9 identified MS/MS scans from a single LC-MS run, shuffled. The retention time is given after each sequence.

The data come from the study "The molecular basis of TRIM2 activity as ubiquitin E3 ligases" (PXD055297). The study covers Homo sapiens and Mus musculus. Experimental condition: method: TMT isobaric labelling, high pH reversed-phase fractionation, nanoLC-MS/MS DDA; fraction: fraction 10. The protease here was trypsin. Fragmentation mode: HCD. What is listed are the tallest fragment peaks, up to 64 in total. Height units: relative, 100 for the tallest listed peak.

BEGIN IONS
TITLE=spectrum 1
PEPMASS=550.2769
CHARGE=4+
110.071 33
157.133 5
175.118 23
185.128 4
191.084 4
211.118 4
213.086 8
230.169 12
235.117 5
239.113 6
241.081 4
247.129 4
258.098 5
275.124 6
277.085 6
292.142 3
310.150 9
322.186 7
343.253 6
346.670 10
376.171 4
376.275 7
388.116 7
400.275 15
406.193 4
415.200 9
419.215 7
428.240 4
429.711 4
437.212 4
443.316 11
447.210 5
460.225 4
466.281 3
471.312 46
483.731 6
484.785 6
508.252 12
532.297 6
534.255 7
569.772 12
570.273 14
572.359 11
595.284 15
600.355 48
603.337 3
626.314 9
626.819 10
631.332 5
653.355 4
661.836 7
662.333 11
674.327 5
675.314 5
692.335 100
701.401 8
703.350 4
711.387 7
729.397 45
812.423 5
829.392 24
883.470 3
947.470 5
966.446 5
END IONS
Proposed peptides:
1. [+229.1629]-LGAEEM[+15.9949]ALATHHPSAFDR [0.99]
What each peak is:
110.07 → imm(H)
157.13 → internal AL-CO
175.12 → y1
185.13 → internal AL
211.12 → internal TH-CO
230.17 → tag ion
235.12 → internal HP
239.11 → internal TH
247.13 → internal HH-CO
275.12 → internal HH
277.09 → internal EM[+15.9949]
292.14 → internal ATH-H2O
310.15 → internal ATH
343.25 → b1
346.67 → y6^2+
376.17 → internal THH
400.28 → b2
406.19 → y7-H2O^2+
415.20 → y7^2+
437.21 → y3
443.32 → a3
447.21 → internal ATHH
471.31 → b3
483.73 → y8^2+
508.25 → y4
534.26 → y9^2+
569.77 → y10^2+
570.27 → y10^2+ iso1
572.36 → a4
595.28 → y5
600.36 → b4
626.31 → y11^2+
626.82 → y11^2+ iso1
661.84 → y12^2+
662.33 → y12^2+ iso1
674.33 → y6-H2O
675.31 → y6-NH3
692.34 → y6
701.40 → a5
711.39 → b5-H2O
729.40 → b5
829.39 → y7
883.47 → b7-CH4SO
947.47 → b7
966.45 → y8
Retention time: 51.6 min

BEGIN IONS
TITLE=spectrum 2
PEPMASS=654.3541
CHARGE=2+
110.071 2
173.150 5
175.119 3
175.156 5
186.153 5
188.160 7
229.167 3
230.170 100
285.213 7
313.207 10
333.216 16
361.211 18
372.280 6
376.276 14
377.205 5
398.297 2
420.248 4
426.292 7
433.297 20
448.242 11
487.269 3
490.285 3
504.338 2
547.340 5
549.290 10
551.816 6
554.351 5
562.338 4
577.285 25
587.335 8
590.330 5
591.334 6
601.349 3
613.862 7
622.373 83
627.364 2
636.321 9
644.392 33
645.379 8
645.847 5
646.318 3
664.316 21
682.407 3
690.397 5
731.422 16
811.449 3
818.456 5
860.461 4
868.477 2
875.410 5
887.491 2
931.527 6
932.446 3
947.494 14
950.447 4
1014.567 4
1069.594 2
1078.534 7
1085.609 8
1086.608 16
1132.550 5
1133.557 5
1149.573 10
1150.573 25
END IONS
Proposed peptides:
1. [+229.1629]-MSESPNGK[+229.1629] [0.99]
What each peak is:
230.17 → tag ion
333.22 → a1
361.21 → b1
376.28 → y1
420.25 → a2
433.30 → y2
448.24 → b2
547.34 → y3
549.29 → a3
577.29 → b3
627.36 → y4-NH3
636.32 → a4
644.39 → y4
645.85 → precursor-NH3^2+
664.32 → b4
731.42 → y5
860.46 → y6
875.41 → b6
947.49 → y7
Retention time: 23.6 min

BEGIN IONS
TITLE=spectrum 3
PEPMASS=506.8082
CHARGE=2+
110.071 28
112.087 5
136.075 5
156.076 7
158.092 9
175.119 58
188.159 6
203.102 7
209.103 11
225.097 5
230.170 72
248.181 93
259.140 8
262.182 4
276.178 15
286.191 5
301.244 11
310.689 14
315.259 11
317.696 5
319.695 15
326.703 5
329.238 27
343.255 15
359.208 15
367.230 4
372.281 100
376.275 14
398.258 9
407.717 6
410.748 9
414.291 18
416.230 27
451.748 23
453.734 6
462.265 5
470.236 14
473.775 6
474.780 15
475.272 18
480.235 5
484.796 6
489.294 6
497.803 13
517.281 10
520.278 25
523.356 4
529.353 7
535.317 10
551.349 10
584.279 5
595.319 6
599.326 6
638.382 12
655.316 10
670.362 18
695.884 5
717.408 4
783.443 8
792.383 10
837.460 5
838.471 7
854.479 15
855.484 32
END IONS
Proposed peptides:
1. [+229.1629]-LAHSVTR [0.95]
What each peak is:
110.07 → imm(H)
112.09 → imm(R-NH3)
158.09 → y1-NH3
175.12 → y1
230.17 → tag ion
259.14 → y2-NH3
310.69 → b4-H2O^2+
315.26 → a1
319.70 → b4^2+
343.26 → b1
410.75 → b6-H2O^2+
414.29 → b2
462.27 → y4
497.80 → precursor-H2O^2+
523.36 → a3
551.35 → b3
599.33 → y5
638.38 → b4
670.36 → y6
Retention time: 18.9 min

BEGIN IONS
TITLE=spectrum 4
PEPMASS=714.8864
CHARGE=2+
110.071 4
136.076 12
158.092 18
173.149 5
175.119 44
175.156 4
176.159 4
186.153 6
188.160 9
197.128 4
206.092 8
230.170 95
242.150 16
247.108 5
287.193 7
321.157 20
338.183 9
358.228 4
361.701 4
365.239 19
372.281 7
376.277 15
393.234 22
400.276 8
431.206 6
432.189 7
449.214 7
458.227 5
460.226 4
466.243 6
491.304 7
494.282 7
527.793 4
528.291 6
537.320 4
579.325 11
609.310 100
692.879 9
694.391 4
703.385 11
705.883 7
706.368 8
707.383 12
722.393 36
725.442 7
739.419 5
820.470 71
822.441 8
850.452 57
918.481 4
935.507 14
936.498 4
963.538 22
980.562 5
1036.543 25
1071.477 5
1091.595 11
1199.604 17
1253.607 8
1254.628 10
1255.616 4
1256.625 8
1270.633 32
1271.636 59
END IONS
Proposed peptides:
1. [+229.1629]-YTDIQLQYR [0.99]
What each peak is:
136.08 → imm(Y)
158.09 → y1-NH3
175.12 → y1
230.17 → tag ion
242.15 → internal IQ
321.16 → y2-NH3
338.18 → y2
365.24 → a1
393.23 → b1
449.21 → y3-NH3
458.23 → internal TDIQ
466.24 → y3
494.28 → b2
579.33 → y4
609.31 → b3
705.88 → precursor-H2O^2+
707.38 → y5
722.39 → b4
820.47 → y6
850.45 → b5
963.54 → b6
1036.54 → y8
1091.60 → b7
Retention time: 54.2 min

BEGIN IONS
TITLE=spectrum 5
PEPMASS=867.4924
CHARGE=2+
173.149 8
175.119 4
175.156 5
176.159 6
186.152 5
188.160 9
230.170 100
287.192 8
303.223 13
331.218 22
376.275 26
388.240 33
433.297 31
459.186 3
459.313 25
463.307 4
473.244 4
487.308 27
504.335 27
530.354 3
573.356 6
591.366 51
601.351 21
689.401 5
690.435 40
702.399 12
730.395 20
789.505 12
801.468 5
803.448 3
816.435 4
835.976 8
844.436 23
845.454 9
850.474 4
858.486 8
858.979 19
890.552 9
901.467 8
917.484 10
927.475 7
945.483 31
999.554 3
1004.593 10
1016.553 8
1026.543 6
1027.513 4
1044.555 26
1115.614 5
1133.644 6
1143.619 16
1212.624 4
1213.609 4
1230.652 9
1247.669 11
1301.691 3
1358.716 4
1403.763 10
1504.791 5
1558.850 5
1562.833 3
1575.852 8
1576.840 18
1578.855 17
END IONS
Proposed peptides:
1. [+229.1629]-TGVNENTVVSAGK[+229.1629] [0.99]
What each peak is:
230.17 → tag ion
303.22 → a1
331.22 → b1
376.28 → y1
388.24 → b2
433.30 → y2
459.19 → internal NENT
459.31 → a3
487.31 → b3
504.34 → y3
573.36 → y4-H2O
591.37 → y4
601.35 → b4
690.44 → y5
702.40 → a5
730.40 → b5
789.51 → y6
844.44 → b6
858.49 → precursor-H2O^2+
858.98 → precursor-NH3^2+
890.55 → y7
917.48 → a7
927.48 → b7-H2O
945.48 → b7
1004.59 → y8
1016.55 → a8
1026.54 → b8-H2O
1044.56 → b8
1133.64 → y9
1143.62 → b9
1230.65 → b10
1247.67 → y10
1301.69 → b11
1358.72 → b12
1403.76 → y12
Retention time: 39.5 min

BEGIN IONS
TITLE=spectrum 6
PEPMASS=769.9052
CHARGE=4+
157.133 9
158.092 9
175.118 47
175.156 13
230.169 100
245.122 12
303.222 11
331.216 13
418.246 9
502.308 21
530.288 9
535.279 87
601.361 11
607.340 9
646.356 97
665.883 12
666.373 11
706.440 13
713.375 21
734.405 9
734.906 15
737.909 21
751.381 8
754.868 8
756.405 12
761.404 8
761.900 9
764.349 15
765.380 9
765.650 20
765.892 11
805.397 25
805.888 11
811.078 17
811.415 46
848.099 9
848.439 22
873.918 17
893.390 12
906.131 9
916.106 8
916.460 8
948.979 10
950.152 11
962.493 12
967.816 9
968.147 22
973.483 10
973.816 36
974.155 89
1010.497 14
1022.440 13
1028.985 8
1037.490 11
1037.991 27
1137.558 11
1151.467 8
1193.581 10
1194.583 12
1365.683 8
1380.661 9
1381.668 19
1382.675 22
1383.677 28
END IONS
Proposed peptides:
1. [+229.1629]-TSLDK[+229.1629]PTEHTK[+229.1629]EEENDSSVSR [0.99]
What each peak is:
158.09 → y1-NH3
175.12 → y1
230.17 → tag ion
245.12 → y2-NH3
303.22 → a1
331.22 → b1
418.25 → b2
502.31 → b5^2+
535.28 → y5
601.36 → b7^2+
646.36 → b4
665.88 → b8^2+
734.41 → b9^2+
734.91 → b9^2+ iso1
754.87 → y11^2+
764.35 → y7
765.65 → precursor-NH3^4+
805.40 → y12^2+
811.08 → y17^3+
811.42 → y17^3+ iso1
848.10 → b16^3+
848.44 → b16^3+ iso1
873.92 → y13^2+
893.39 → y8
906.13 → b18^3+
968.15 → b20^3+
1022.44 → y9
1028.99 → y16-NH3^2+
1037.49 → y16^2+
1151.47 → y10
Retention time: 28.0 min

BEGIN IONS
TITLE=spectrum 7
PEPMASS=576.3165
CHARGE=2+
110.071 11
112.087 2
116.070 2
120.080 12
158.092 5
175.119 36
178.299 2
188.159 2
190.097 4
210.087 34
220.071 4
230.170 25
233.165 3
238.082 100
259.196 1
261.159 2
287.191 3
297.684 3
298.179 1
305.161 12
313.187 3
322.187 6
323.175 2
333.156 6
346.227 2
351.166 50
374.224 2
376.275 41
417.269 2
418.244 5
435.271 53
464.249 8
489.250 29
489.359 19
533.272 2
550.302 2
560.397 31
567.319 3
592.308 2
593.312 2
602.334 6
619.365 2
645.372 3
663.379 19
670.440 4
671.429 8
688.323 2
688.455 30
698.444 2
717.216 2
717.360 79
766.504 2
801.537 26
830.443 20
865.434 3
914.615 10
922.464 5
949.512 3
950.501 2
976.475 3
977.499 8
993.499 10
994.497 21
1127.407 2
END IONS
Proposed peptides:
1. [+229.1629]-GSDLDLFR [0.99]
What each peak is:
112.09 → imm(R-NH3)
120.08 → imm(F)
158.09 → y1-NH3
175.12 → y1
230.17 → tag ion
259.20 → a1
287.19 → b1
305.16 → y2-NH3
322.19 → y2
346.23 → a2
374.22 → b2
418.24 → y3-NH3
435.27 → y3
489.25 → b3
533.27 → y4-NH3
550.30 → y4
602.33 → b4
645.37 → y5-H2O
663.38 → y5
717.36 → b5
830.44 → b6
865.43 → y7
Retention time: 61.7 min

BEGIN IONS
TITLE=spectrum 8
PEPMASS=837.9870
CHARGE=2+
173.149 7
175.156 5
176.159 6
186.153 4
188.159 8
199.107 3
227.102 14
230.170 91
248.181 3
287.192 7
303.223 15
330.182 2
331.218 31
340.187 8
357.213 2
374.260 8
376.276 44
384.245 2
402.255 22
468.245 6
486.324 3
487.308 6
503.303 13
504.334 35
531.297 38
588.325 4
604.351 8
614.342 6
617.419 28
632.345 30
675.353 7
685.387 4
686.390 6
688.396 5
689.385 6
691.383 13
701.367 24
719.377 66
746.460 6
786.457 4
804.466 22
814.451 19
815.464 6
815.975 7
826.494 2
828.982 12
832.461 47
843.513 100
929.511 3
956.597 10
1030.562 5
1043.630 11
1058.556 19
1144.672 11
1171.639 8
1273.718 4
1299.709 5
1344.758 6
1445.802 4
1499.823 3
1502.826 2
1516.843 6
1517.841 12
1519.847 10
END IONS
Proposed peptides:
1. [+229.1629]-TAETSLPEIQK[+229.1629] [0.99]
What each peak is:
199.11 → internal PE-CO
227.10 → internal PE
230.17 → tag ion
303.22 → a1
331.22 → b1
340.19 → internal LPE
374.26 → a2
376.28 → y1
384.25 → b2-H2O
402.26 → b2
468.25 → internal PEIQ
486.32 → y2-H2O
487.31 → y2-NH3
503.30 → a3
504.33 → y2
531.30 → b3
604.35 → a4
617.42 → y3
632.35 → b4
691.38 → a5
701.37 → b5-H2O
719.38 → b5
746.46 → y4
804.47 → a6
814.45 → b6-H2O
826.49 → y5-NH3
828.98 → precursor-H2O^2+
832.46 → b6
843.51 → y5
929.51 → b7
956.60 → y6
1030.56 → a8
1043.63 → y7
1058.56 → b8
1144.67 → y8
1171.64 → b9
1273.72 → y9
1299.71 → b10
1344.76 → y10
Retention time: 55.0 min

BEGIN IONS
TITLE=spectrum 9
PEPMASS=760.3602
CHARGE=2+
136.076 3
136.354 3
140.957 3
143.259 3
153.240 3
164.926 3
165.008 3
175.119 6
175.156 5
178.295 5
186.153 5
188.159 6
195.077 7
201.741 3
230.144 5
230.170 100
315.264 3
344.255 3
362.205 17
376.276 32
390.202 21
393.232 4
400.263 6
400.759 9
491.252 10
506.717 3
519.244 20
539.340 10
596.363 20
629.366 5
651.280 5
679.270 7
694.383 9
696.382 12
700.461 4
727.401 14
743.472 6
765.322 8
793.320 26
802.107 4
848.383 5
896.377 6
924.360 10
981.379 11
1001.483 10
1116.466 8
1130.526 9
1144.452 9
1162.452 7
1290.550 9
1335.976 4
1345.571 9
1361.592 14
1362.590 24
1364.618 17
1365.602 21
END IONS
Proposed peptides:
1. [+229.1629]-C[+57.0215]EC[+57.0215]NMGYK[+229.1629] [0.99]
What each peak is:
136.08 → imm(Y)
230.17 → tag ion
362.21 → a1
376.28 → y1
390.20 → b1
491.25 → a2
519.24 → b2
539.34 → y2
596.36 → y3
651.28 → a3
679.27 → b3
727.40 → y4
765.32 → a4
793.32 → b4
924.36 → b5
981.38 → b6
1001.48 → y6
1130.53 → y7
1144.45 → b7
Retention time: 31.3 min